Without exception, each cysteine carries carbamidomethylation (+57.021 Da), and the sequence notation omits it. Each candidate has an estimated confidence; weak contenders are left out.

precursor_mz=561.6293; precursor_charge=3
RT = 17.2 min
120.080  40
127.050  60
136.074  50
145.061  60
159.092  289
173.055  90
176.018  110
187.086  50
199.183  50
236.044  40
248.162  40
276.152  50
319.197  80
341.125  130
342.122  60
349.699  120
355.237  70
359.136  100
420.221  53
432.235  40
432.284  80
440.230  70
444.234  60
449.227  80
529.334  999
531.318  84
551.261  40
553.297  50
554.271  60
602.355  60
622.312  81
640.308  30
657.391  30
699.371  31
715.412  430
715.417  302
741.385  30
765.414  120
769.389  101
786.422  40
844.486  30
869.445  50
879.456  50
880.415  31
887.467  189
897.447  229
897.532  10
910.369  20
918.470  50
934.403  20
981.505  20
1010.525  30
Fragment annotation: 531.318 = y5; 602.355 = y6; 765.414 = y7; 879.456 = y8; 440.230 = y8++; 918.470 = b8; 786.422 = b7-H2O; 120.080 = Imm-F; 136.074 = Imm-Y
Likeliest peptide: FKALENTNYAVEVGK (fairly confident, 90%)
Mods: none
Backbone bonds with an ion: 4 of 14
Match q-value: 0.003
Neutral mass: 1681.866 Da
Order not fixed by the main ion series: F1-T7, V11-K15

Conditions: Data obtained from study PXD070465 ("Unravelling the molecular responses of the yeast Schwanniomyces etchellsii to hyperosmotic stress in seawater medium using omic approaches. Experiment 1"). The digestion used trypsin. The instrument in this experiment was TripleTOF 6600+.